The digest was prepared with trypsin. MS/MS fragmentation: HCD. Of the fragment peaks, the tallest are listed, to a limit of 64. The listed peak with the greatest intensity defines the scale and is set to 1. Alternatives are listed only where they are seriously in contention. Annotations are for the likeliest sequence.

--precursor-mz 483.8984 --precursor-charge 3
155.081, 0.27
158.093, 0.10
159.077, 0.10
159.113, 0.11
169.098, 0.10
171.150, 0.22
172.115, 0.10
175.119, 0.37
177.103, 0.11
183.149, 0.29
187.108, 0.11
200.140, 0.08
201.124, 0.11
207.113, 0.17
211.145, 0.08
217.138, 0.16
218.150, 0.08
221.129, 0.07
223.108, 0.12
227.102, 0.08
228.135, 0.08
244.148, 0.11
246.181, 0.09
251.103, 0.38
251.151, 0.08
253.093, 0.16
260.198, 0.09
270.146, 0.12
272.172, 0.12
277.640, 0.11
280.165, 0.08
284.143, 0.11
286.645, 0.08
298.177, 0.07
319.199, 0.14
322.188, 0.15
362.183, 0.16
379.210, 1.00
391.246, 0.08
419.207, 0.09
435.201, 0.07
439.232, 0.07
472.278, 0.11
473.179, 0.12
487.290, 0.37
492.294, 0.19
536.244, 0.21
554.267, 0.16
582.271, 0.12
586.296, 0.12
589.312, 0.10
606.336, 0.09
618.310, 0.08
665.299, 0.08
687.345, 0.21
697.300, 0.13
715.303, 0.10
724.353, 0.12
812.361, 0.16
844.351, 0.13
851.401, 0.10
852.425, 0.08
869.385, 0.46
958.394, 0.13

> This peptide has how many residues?
12 amino acid residues.

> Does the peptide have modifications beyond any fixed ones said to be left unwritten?
None.

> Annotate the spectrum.
y1 +R = 175.119 | y2 +F = 322.188 | y3 +G = 379.210 | y4 +I = 492.294 | y5 +N = 606.336 | b6 = 715.303 | b7 +E = 844.351 | b8 +N = 958.394 | b9^2 +I = 536.244 | y1-NH3 = 158.093 | y5-NH3 = 589.312 | b3-H2O = 362.183 | b4-H2O = 419.207 | b5-H2O = 582.271 | b6-H2O = 697.300 | internal HGYD = 473.179

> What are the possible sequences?
1. EIHGYDENIGFR (confidence 99%)

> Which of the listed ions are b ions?
b6, b7, b8 and b9.